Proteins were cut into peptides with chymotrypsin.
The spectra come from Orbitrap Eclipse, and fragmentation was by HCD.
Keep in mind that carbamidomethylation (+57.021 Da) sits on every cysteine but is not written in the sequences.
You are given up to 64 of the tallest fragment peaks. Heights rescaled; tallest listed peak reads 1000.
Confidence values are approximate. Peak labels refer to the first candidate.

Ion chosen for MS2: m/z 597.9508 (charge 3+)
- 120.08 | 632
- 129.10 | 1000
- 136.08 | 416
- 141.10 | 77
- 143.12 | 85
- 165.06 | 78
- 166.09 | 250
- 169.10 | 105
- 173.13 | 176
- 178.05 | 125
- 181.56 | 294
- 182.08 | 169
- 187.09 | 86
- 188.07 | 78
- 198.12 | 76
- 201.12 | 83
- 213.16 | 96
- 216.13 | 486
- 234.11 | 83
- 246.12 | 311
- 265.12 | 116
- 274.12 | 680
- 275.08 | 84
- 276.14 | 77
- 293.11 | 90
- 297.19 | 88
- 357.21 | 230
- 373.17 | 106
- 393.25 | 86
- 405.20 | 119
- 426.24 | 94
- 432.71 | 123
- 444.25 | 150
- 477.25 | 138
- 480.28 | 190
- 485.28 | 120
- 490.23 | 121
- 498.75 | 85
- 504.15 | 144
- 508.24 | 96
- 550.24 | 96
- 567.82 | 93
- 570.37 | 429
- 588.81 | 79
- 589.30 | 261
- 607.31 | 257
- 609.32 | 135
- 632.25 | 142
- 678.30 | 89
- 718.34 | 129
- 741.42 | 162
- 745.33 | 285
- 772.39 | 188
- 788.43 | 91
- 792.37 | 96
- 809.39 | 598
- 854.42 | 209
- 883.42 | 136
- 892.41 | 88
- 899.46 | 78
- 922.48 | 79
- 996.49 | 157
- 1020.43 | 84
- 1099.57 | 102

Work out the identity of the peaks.
- Imm-F, 120.08
- Imm-Y, 136.08
- y1, 166.09
- b6++, 373.17
- y3, 393.25
- int ESKV, 444.25
- y4, 480.28
- int NCND, 504.15
- int YESK, 508.24
- y5, 609.32
- b6, 745.33
- y6, 772.39
- y7-NH3, 883.42
- b7, 892.41

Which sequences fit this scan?
1) IKNCNDFQYESKVF - 99%

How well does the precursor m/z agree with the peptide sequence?
The calculated m/z comes out at 597.9505, for an error of +0.4 ppm.

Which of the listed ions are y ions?
y1, y3, y4, y5 and y6.

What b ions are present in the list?
b6 and b7.

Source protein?
14-3-3 protein eta (YWHAH, Q04917), residues 109 to 122.